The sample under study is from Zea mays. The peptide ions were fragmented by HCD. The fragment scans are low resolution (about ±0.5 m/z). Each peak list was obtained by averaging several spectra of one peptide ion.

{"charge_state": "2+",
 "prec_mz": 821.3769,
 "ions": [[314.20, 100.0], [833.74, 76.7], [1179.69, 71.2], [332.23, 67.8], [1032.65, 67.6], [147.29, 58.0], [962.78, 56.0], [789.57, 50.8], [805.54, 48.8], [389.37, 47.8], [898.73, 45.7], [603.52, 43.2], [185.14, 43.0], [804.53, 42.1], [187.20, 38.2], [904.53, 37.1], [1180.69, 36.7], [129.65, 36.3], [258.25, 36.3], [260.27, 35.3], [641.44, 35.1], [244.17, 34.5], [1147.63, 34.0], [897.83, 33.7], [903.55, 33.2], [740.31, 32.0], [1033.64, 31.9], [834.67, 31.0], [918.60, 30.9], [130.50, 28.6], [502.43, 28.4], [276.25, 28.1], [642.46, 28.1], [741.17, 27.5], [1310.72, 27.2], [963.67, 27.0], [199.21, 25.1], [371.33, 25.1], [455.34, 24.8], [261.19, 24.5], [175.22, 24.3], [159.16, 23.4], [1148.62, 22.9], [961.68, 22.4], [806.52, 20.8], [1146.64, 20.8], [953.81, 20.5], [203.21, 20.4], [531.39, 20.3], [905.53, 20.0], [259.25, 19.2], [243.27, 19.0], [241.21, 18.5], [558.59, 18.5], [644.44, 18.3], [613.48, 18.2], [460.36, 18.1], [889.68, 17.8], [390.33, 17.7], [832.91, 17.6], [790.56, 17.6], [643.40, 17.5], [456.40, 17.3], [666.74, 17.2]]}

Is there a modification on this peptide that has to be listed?
Modifications to report: none.

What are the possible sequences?
DSEMFNEWTLELK
Posterior probability: 99%

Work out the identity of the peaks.
314.20 b3-H2O, 1179.69 y9, 332.23 b3, 1032.65 y8, 147.29 y1, 789.57 y6, 389.37 y3, 603.52 y5, 185.14 b2-H2O, 1180.69 y9 13C, 260.27 y2, 1033.64 y8 13C, 918.60 y7, 502.43 y4, 1310.72 y10, 371.33 y3-H2O, 175.22 a2, 159.16 W immonium, 203.21 b2, 243.27 y2-NH3, 390.33 y3 13C, 790.56 y6 13C

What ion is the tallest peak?
The annotation at m/z 314.20 is b3-H2O, which stands for the first 3 residues (DSE), charge 1+ after loss of water.

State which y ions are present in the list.
y1, y2, y3, y4, y5, y6, y7, y8, y9 and y10.

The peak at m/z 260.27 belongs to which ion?
m/z 260.27 = y2; the last 2 residues (LK), charge 1+.

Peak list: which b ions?
b2 and b3.